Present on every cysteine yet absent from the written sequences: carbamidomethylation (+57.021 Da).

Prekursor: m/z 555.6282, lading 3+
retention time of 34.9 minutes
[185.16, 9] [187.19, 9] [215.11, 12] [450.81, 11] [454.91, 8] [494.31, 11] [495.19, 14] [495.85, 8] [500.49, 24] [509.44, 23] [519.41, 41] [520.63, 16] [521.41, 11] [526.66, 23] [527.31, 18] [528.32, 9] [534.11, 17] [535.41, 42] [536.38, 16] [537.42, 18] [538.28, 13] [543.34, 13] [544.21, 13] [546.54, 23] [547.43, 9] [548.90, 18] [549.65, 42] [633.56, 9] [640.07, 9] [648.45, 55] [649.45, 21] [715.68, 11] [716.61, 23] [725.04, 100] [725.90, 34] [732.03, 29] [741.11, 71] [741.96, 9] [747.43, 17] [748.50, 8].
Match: SPSQKECTVLFQIK
Chance of being right: 90%
Runners-up: -
Modifications: only the fixed ones
Molecular formula: C73H121N19O23S
Theoretical neutral mass: 1663.8603 Da
Precursor mass error: +1.5 ppm
Intensity explained: 37%
Bond coverage: 5 of 13
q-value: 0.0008
Observed mass: 1663.863 Da
Annotated peaks: 185.16 (b2+), 495.85 (y8-H2O++), 509.44 (b9++), 535.41 (y4+), 536.38 (y4+ isotope), 549.65 (precursor-H2O+++), 633.56 (y10++), 648.45 (y5+), 649.45 (y5+ isotope), 741.11 (y12++), 747.43 (y6+), 748.50 (y6+ isotope)

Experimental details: Conditions of this sample: run type: standard; material: synthetic tryptic peptide pool. The measurements used Orbitrap Fusion ETD as the mass spectrometer and CID for fragmentation. Fragments were measured at unit resolution, so match them within 0.5 m/z. Sample: chemically synthesised peptides.